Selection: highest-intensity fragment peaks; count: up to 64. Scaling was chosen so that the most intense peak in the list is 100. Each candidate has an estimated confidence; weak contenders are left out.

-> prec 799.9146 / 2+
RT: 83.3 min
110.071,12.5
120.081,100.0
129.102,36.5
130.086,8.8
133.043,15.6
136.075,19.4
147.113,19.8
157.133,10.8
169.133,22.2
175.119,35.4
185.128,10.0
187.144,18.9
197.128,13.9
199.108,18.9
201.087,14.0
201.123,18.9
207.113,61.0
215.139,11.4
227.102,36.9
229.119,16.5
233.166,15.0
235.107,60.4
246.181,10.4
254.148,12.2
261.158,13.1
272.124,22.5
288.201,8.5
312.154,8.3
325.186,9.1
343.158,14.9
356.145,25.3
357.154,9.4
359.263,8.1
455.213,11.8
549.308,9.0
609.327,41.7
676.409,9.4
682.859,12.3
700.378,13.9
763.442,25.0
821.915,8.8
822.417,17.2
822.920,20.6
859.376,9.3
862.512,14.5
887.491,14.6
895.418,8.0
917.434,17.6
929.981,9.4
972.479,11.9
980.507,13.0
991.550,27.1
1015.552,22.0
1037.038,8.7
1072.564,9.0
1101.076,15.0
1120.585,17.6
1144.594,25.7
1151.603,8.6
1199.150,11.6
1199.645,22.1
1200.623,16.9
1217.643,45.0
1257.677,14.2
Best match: SFFPEEVSSMVLVK, probability 0.90
Elemental formula: C74H115N15O22S
Calculated mass: 1597.8062 Da
Protein match: Heat shock 70 kDa protein cognate 4 (100120280, A0A7M7GD64)
Protein's organism: Nasonia vitripennis
Measured neutral mass: 1597.815 Da
Order taken from the database: S1-F2, S9-V11
Labelled peaks:
110.071,12.5 "unknown"
120.081,100.0 "imm(F)"
129.102,36.5 "y1-H2O"
130.086,8.8 "y1-NH3"
133.043,15.6 "unknown"
136.075,19.4 "unknown"
147.113,19.8 "y1"
157.133,10.8 "unknown"
169.133,22.2 "unknown"
175.119,35.4 "unknown"
185.128,10.0 "unknown"
187.144,18.9 "unknown"
197.128,13.9 "unknown"
199.108,18.9 "PE-CO internal"
201.087,14.0 "unknown"
201.123,18.9 "EV-CO internal"
207.113,61.0 "a2"
215.139,11.4 "unknown"
227.102,36.9 "PE internal"
229.119,16.5 "EV internal"
233.166,15.0 "unknown"
235.107,60.4 "b2"
246.181,10.4 "y2"
254.148,12.2 "unknown"
261.158,13.1 "unknown"
272.124,22.5 "unknown"
288.201,8.5 "unknown"
312.154,8.3 "unknown"
325.186,9.1 "unknown"
343.158,14.9 "unknown"
356.145,25.3 "PEE internal"
357.154,9.4 "unknown"
359.263,8.1 "y3"
455.213,11.8 "PEEV internal"
549.308,9.0 "unknown"
609.327,41.7 "y11^2"
676.409,9.4 "y6"
682.859,12.3 "y12^2"
700.378,13.9 "unknown"
763.442,25.0 "y7"
821.915,8.8 "unknown"
822.417,17.2 "unknown"
822.920,20.6 "unknown"
859.376,9.3 "unknown"
862.512,14.5 "y8"
887.491,14.6 "unknown"
895.418,8.0 "unknown"
917.434,17.6 "unknown"
929.981,9.4 "unknown"
972.479,11.9 "unknown"
980.507,13.0 "unknown"
991.550,27.1 "y9"
1015.552,22.0 "unknown"
1037.038,8.7 "unknown"
1072.564,9.0 "unknown"
1101.076,15.0 "unknown"
1120.585,17.6 "y10"
1144.594,25.7 "unknown"
1151.603,8.6 "unknown"
1199.150,11.6 "unknown"
1199.645,22.1 "y11-H2O"
1200.623,16.9 "y11-NH3"
1217.643,45.0 "y11"
1257.677,14.2 "unknown"

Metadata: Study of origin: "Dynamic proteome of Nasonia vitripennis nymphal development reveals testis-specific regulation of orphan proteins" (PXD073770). Sample origin: Nasonia vitripennis. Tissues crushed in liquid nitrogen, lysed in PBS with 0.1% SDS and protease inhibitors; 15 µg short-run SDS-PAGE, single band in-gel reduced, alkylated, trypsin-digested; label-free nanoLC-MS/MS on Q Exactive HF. Proteins were proteolysed with trypsin. Analysis was carried out on Q Exactive HF.